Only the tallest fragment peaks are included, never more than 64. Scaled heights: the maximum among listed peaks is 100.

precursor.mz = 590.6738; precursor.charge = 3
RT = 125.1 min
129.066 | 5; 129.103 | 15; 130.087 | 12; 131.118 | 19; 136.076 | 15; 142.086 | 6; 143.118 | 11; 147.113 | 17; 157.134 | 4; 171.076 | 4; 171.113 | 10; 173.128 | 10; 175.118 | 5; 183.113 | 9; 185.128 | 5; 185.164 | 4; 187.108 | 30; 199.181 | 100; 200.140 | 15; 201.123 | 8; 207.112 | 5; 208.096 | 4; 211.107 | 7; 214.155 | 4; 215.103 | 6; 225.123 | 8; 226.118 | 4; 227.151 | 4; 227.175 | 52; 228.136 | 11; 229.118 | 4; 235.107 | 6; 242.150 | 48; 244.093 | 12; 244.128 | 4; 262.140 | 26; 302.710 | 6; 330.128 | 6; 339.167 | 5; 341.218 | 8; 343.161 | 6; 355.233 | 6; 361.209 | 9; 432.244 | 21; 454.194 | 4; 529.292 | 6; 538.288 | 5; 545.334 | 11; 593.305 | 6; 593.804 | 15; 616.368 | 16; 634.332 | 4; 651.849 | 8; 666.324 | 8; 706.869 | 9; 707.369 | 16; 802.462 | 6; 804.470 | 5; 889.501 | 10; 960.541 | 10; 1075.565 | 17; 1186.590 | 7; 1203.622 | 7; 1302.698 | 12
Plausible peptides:
* LLLQVQDASK(cm)AIAVDK: likely
Matched peaks:
- y1 +K, 147.113
- y2 +D, 262.140
- y3 +V, 361.209
- y4 +A, 432.244
- y5 +I, 545.334
- y6 +A, 616.368
- y7 +K(cm), 802.462
- y8 +S, 889.501
- y9 +A, 960.541
- y10 +D, 1075.565
- y10++, 538.288
- y11 +Q, 1203.622
- y12 +V, 1302.698
- y12++, 651.849
- b2 +LL, 227.175
- y1-H2O, 129.103
- y1-NH3, 130.087
- y2-H2O, 244.128
- y11-NH3, 1186.590
- y11-H2O++, 593.305
- y11-NH3++, 593.804
- y13-H2O++, 706.869
- y13-NH3++, 707.369
- a2, 199.181
- int AV-CO, 143.118
- int AI-CO, 157.134
- int AV, 171.113
- int AI, 185.128
- int VD-CO, 187.108
- int QV-CO, 200.140
- int LQ-CO, 214.155
- int VD, 215.103
- int QV, 228.136
- int LQ, 242.150
- int QD, 244.093
- int LQV, 341.218
- int VQD, 343.161
- int LLQ, 355.233

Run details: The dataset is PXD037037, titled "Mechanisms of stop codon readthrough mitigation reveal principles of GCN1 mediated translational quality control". Species in the dataset: Caenorhabditis elegans and Homo sapiens. Digestion enzyme: trypsin. Acquired on Q Exactive HF with HCD.